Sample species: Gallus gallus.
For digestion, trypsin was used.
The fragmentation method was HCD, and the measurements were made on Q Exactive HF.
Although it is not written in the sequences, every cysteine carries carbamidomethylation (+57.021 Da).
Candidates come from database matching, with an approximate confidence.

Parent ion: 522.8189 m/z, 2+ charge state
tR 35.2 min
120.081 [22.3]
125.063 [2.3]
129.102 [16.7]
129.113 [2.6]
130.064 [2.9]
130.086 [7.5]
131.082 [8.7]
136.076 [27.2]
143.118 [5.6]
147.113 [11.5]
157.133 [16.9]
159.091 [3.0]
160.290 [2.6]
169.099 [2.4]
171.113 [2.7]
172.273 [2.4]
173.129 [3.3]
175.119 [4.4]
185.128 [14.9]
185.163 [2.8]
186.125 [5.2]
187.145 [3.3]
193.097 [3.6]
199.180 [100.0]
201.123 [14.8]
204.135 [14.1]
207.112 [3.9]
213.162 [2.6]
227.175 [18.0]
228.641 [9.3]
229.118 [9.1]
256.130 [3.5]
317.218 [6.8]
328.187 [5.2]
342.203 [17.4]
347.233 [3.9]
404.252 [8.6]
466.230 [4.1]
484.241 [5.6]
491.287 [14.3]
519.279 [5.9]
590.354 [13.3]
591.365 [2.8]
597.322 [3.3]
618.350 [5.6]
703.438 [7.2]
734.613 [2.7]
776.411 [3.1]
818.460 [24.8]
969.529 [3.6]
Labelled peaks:
147.113 y1
204.135 y2
317.218 y3
404.252 y4
491.287 y5
590.354 y6
703.438 y7
818.460 y8
227.175 b2
342.203 b3
129.102 y1-18
130.086 y1-17
186.125 y2-18
199.180 a2
143.118 int LG-28
171.113 int LG
173.129 int SL-28
201.123 int SL
213.162 int IV
229.118 int LD
328.187 int DIV
Hits:
  LLDIVSSLGK (0.99)
Modified residues: none; Monoisotopic mass: 1043.6227 Da; Mass error: +0.6 ppm; Explained intensity: 63%; Backbone bonds with an ion: 8 of 9; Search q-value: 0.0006; Measured neutral mass: 1043.623 Da; Order not shown by the fragments: none